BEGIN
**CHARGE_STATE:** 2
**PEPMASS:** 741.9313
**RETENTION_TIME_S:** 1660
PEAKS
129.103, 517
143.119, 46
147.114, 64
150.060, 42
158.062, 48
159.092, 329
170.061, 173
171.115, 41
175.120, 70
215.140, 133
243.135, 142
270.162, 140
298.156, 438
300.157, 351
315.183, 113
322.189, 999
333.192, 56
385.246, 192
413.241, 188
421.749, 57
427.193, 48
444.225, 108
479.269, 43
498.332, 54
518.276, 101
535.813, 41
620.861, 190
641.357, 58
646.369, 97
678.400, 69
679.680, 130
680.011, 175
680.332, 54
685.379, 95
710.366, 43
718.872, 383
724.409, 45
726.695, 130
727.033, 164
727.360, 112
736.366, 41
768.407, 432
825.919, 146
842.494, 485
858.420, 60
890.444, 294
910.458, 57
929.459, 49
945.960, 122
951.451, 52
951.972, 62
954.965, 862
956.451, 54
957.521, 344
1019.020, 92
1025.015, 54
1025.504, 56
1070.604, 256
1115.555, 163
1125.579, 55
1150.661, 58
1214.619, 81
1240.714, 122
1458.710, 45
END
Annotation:
147.114  y(1)
333.192  y(2)
518.276  y(4)
646.369  y(5)
842.494  y(7)
421.749  y(7)(2+)
957.521  y(8)
479.269  y(8)(2+)
1070.604  y(9)
535.813  y(9)(2+)
1240.714  y(11)
620.861  y(11)(2+)
685.379  y(12)(2+)
243.135  b(2)
300.157  b(3)
413.241  b(4)
641.357  b(6)
1150.661  b(11)
129.103  y(1)-H2O
315.183  y(2)-H2O
444.225  y(3)-NH3
215.140  a(2)
385.246  a(4)
159.092  W immonium
Peptide call: LEGLIDPVKGQWK
Estimated confidence: good
Elemental formula: C69H111N17O19; Monoisotopic mass: 1481.8242 Da; Neutral mass: 1481.848 Da

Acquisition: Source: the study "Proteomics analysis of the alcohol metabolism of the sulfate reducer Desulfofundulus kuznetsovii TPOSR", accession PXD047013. Species sampled: Desulfofundulus sp. TPOSR. Recorded for this sample: strain: TPOSR (DSM 110707); genome: GCF_011393055.1; material: cells; treatment: methanol (20 mM) as electron donor; time: mid-exponential phase. The digest was prepared with trypsin. How were the spectra acquired? On Orbitrap Exploris 480, using HCD.